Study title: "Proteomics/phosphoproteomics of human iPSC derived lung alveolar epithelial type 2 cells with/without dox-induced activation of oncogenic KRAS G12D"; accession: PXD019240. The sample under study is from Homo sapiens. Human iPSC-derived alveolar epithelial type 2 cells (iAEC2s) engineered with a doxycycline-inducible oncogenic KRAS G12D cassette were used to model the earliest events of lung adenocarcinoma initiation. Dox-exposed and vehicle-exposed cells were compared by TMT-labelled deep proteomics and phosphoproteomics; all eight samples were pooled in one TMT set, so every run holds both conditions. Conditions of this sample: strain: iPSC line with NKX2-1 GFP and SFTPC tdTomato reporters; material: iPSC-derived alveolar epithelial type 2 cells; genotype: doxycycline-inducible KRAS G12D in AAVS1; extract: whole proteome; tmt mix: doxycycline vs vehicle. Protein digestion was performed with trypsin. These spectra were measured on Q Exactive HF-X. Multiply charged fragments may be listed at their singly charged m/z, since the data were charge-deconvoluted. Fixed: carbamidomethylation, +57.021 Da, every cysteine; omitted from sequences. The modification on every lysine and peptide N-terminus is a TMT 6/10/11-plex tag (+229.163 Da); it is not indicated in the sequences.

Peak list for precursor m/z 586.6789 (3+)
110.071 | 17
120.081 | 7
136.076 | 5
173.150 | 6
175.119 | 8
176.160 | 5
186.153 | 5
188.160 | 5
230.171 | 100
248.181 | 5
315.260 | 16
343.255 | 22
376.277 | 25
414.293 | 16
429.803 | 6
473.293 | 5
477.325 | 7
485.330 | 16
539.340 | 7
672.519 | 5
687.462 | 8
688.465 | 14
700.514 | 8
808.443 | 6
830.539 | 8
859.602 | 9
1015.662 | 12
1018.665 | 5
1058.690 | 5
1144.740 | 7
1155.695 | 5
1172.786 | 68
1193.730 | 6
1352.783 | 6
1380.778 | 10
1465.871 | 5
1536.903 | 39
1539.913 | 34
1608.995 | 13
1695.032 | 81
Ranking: {"LKWGM(+15.99)EYK": "fairly high, 90%"}
Elemental formula: C74[13C]12H135N14[15N]3O19S; Precursor error: -0.3 ppm; Explained intensity: 31%; Bond coverage: 4 of 7; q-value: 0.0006; From protein: Small nuclear ribonucleoprotein F (SNRPF, P62306); Position in protein: 23-30; Order not shown by the fragments: W3-E6
Fragment assignments: 230.17 -> intact tag, 376.28 -> y1, 343.26 -> b1, 315.26 -> a1, 700.51 -> b2, 539.34 -> y2, 808.44 -> y5-CH4SO, 672.52 -> a2, 136.08 -> Imm-Y, 1155.70 -> b6-CH4SO